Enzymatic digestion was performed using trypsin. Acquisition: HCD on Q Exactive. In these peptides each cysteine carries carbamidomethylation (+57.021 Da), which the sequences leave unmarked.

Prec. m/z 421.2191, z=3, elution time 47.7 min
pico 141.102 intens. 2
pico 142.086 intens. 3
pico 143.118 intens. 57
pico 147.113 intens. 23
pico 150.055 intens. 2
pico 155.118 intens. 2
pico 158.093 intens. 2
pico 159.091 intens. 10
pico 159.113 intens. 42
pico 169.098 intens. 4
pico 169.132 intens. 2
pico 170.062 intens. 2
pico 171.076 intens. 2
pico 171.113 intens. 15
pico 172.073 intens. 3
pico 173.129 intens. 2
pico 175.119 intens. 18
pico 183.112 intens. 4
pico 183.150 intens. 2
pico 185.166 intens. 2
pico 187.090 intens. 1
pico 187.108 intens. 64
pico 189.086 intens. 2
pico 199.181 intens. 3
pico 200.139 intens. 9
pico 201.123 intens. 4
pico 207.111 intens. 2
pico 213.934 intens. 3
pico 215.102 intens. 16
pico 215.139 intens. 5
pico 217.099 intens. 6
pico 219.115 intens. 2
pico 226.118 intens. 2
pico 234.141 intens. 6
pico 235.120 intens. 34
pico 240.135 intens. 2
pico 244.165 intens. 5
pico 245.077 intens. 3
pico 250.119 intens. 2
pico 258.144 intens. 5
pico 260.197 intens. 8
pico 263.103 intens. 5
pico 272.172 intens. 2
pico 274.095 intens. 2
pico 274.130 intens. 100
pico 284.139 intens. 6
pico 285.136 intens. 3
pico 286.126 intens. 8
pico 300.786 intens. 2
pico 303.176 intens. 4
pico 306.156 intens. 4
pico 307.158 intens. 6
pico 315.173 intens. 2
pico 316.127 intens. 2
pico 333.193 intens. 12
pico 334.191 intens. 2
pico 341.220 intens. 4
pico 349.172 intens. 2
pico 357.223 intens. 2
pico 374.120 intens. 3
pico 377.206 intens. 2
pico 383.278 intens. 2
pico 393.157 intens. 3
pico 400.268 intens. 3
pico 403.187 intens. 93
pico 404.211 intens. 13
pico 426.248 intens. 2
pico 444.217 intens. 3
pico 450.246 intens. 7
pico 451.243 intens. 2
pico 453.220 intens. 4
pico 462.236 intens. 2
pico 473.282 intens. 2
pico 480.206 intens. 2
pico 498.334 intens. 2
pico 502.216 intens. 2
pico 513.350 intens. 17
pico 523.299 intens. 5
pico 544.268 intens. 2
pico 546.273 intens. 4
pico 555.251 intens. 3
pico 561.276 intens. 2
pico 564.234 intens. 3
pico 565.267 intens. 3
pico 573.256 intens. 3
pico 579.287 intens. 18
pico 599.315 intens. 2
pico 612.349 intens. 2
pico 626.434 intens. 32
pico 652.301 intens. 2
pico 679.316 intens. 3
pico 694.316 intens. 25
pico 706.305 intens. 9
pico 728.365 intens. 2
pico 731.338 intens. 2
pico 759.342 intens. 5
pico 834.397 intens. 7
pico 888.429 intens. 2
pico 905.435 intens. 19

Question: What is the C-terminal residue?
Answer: Lysine, i.e. K.

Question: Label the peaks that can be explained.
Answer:
| m/z | ion |
|---|---|
| 147.113 | y1 +K |
| 333.193 | y2 +W |
| 462.236 | y3 +E |
| 706.305 | y5 +DE |
| 834.397 | y6 +K |
| 905.435 | y7 +A |
| 453.220 | y7^2 |
| 546.273 | y9^2 +SV |
| 171.113 | b2 +AV |
| 258.144 | b3 +S |
| 240.135 | b3-H2O |
| 143.118 | a2 |
| 374.120 | internal-DEE |
| 502.216 | internal-KDEE |
| 159.091 | Imm-W |

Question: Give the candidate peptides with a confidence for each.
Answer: AVSVAKDEEWK 0.99

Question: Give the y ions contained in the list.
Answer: y1, y2, y3, y5, y6, y7 and y9.

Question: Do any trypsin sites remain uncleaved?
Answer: 1 (after K6).